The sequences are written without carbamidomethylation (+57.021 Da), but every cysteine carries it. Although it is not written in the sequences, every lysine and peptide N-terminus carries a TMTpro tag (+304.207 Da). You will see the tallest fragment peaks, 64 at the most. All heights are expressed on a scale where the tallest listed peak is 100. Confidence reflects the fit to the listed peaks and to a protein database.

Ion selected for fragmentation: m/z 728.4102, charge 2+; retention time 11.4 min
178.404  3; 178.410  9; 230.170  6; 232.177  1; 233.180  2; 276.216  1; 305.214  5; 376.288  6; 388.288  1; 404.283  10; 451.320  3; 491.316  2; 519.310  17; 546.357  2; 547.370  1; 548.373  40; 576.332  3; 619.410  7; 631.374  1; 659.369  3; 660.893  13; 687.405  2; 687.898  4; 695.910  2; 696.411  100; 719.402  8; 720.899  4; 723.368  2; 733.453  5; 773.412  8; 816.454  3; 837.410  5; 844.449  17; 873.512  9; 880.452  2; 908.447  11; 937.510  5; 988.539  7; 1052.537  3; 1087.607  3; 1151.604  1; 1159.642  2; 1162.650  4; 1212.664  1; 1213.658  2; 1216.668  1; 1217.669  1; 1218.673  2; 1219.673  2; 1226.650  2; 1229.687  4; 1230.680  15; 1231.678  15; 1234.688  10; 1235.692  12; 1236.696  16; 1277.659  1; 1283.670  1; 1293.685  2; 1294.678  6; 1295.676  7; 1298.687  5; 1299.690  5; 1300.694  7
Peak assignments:
  451.320 y1 +K
  548.373 y2 +P
  619.410 y3 +A
  733.453 y4 +N
  937.510 y6 +GM[Oxidation]
  1052.537 y7 +D
  404.283 b1 +V
  519.310 b2 +D
  576.332 b3 +G
  723.368 b4 +M[Oxidation]
  837.410 b5 +N
  908.447 b6 +A
  873.512 y6-CH4SO
  988.539 y7-CH4SO
  659.369 b4-CH4SO
  773.412 b5-CH4SO
  844.449 b6-CH4SO
  376.288 a1
  491.316 a2
  880.452 a6
  696.411 prec-CH4SO++
  719.402 prec-H2O++
  305.214 intact tag
Proposed peptide: VDGM[Oxidation]NAPK
P(correct): 0.99
PTMs: oxidation on M4
Chemical formula: C50[13C]14H108N12[15N]4O19S
Theoretical neutral mass: 1454.8048 Da
Precursor error: +0.7 ppm
Intensity explained: 60%
Bonds covered: 7 of 7
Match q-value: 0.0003
From protein: Eukaryotic translation initiation factor 4B (EIF4B, P23588)
Location: 530-537
Neutral mass: 1454.806 Da

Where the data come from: Organism(s): Homo sapiens. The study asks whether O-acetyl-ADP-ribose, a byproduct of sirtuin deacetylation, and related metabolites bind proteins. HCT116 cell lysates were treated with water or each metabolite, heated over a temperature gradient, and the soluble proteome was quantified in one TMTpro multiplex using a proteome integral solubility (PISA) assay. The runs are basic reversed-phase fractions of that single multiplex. HCT116 NP-40 lysates treated 30 min with 1 mM metabolite or water, heated 48-58 °C, soluble fraction pooled, SP3 trypsin/LysC digestion, TMTpro labelling, basic RP fractionation (12 fractions), nanoLC-MS/MS on Orbitrap Fusion Lumos, HCD MS2. Conditions of this sample: strain: HCT116; material: cell lysate; extract: soluble fraction after 48-58 °C heat gradient; multiplexed treatments: water control, O-acetyl-ADP-ribose, ADP-ribose, nicotinamide, NAD, AMP (1 mM each). For digestion, trypsin was used. Run on Orbitrap Fusion Lumos, fragmented with HCD.